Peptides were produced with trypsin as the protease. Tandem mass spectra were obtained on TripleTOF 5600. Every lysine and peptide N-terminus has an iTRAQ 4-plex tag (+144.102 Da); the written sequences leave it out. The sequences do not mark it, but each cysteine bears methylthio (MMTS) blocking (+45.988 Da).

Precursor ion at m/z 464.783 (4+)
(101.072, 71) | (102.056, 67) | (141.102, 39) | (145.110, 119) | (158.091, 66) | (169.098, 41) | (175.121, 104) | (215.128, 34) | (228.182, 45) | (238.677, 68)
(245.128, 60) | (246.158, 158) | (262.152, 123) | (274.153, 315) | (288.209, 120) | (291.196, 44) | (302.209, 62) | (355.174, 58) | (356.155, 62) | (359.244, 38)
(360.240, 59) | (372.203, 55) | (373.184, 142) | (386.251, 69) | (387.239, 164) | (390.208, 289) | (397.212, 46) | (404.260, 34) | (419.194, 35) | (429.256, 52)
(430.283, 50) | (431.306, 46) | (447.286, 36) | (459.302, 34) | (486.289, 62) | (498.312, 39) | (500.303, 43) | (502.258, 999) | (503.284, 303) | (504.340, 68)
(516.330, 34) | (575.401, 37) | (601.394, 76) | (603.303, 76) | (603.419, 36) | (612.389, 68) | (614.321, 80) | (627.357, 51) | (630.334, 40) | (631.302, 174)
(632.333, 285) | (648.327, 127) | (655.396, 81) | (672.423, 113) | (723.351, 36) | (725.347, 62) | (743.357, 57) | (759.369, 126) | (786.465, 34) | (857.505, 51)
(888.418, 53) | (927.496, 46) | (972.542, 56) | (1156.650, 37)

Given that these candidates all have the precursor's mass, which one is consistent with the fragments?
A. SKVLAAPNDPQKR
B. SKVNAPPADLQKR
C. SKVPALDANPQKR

Selected: C, SKVPALDANPQKR.

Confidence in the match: high, 99%
Fragment annotation: 175.121 (y1) | 672.423 (y4) | 786.465 (y5) | 857.505 (y6) | 429.256 (y6(2+)) | 972.542 (y7) | 1156.650 (y9) | 627.357 (y10(2+)) | 504.340 (b2) | 302.209 (b3(2+)) | 386.251 (b5(2+)) | 500.303 (b7(2+)) | 158.091 (y1-NH3) | 430.283 (y2-NH3) | 655.396 (y4-NH3) | 575.401 (a3) | 101.072 (immonium Q) | 145.110 (cleaved tag)